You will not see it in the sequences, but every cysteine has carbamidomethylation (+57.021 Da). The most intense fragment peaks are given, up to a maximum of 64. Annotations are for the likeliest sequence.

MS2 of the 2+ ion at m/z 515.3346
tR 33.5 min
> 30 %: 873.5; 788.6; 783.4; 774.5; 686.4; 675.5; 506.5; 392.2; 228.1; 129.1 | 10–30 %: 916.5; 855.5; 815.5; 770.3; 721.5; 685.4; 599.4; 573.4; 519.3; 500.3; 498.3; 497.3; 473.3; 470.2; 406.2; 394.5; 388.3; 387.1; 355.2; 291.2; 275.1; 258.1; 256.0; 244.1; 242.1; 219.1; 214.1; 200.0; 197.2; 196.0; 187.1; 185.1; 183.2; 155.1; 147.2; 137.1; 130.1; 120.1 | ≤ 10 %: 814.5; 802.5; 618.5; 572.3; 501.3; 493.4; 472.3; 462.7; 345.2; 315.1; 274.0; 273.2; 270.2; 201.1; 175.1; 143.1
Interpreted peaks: 137.1 is y1-H2O, 155.1 is y1, 214.1 is a2, 242.1 is b2, 273.2 is y2-H2O, 291.2 is y2, 355.2 is b3, 406.2 is y3, 493.4 is b5-H2O, 506.5 is parent-H2O++, 519.3 is y4, 618.5 is y5, 675.5 is y6, 721.5 is b7-H2O, 788.6 is y7
Best hit: QILGVIDK[Label:13C(6)15N(2)]K[Label:13C(6)15N(2)] - confident
Modifications: a heavy SILAC label on K8 and a heavy SILAC label on K9
Precursor error: -1.8 ppm
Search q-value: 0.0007
Order taken from the database: Q1-I2

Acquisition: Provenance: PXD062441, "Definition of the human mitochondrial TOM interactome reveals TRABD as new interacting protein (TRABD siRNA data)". This sample is of Homo sapiens origin. Recorded for this sample: strain: HEK293 Flp-In T-REx; material: whole cell lysate; medium: SILAC DMEM high glucose with 10% dialyzed FBS; time: 72 h after siRNA transfection; silac mix: TRABD siRNA versus non-targeting siRNA. The proteins were cleaved with trypsin. Spectra from Orbitrap Ascend, fragmentation method HCD. Fragment masses are of low resolution, good to about 0.5 m/z.